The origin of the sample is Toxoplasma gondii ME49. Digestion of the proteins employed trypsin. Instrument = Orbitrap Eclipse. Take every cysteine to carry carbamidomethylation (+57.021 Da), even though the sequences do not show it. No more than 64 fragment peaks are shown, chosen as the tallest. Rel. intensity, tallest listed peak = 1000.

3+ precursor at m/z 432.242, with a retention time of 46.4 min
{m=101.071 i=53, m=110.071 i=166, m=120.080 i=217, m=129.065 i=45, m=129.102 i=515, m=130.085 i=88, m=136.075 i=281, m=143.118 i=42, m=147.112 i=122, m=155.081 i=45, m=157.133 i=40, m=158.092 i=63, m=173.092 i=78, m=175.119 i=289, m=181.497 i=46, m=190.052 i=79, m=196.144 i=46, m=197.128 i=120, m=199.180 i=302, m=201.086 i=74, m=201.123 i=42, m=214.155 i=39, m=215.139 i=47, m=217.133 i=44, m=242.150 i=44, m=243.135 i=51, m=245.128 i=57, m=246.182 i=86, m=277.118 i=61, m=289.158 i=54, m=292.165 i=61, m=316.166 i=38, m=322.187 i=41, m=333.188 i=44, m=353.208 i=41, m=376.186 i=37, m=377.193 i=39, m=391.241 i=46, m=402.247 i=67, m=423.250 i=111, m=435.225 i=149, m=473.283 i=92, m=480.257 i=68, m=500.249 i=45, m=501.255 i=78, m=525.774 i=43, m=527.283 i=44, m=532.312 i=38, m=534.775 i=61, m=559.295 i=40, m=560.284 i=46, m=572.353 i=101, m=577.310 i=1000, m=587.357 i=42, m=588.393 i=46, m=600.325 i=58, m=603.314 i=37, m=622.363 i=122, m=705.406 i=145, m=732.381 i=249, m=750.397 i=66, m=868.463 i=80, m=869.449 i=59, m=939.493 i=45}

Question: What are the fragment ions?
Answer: y1 175.119; y3 333.188; y4 480.257; y5 577.310; y5^2 289.158; y6 705.406; y6^2 353.208; y7 868.463; y8 939.493; y9^2 534.775; y1-NH3 158.092; y2-NH3 245.128; y3-NH3 316.166; y5-H2O 559.295; y5-NH3 560.284; y9-H2O^2 525.774; a2 199.180; int. EA-CO 173.092; int. EA 201.086; int. IE-CO 215.139; int. IE 243.135; int. YK 292.165; F immonium 120.080; Y immonium 136.075

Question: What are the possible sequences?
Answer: LIEAYKPFASR
Confidence: confident

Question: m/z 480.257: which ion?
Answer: The peak at m/z 480.257 belongs to y4, i.e. the last 4 residues (FASR), charge 1+.

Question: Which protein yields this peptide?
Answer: Tetratricopeptide repeat-containing protein (TGME49_268870, S8F0X8), residues 738 to 748.

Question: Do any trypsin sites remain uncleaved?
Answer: There are none.